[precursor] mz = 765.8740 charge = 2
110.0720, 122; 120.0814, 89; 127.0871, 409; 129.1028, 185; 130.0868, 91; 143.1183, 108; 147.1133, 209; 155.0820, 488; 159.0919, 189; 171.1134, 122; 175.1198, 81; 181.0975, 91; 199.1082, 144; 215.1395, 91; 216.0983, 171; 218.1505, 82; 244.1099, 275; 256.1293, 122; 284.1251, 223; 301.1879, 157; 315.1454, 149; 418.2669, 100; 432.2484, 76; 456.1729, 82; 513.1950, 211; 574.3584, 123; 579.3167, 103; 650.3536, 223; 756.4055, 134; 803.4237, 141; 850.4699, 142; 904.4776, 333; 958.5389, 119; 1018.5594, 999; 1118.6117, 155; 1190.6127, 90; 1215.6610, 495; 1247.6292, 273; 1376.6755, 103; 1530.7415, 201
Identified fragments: 147.1133 y(1) +K, 432.2484 y(4) +DAV, 579.3167 y(5) +F, 650.3536 y(6) +A, 850.4699 y(8) +SI, 1018.5594 y(10) +PA, 1190.6127 y(12) +GD, 1247.6292 y(13) +G, 1376.6755 y(14) +E, 155.0820 b(2) +GP, 284.1251 b(3) +E, 513.1950 b(6) +GGD, 129.1028 y(1)-H2O, 130.0868 y(1)-NH3, 904.4776 y(9)-NH3, 127.0871 a(2), 256.1293 a(3), 1530.7415 p, 143.1183 internal AV-CO, 171.1134 internal AV, 456.1729 internal PEGGD, 120.0814 imm F
ID: GPEGGDPASIAFDAVK
Probability: 0.99
PTMs: none
Chemical formula: C67H103N17O24
Bond coverage: 9 of 15
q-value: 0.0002
From protein: Signal recognition particle receptor FtsY (ftsY, A0ABY3YXN3)
Residues the ladder does not order: G1-P2, G5-D6, P7-A8, S9-I10, D13-V15

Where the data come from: The sample comes from Streptomyces rimosus subsp. rimosus. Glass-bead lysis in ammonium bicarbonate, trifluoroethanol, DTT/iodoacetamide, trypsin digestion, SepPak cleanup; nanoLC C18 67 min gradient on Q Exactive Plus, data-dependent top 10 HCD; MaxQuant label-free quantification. The proteins were cleaved with trypsin. Note that fragments of known charge are reported as if singly charged.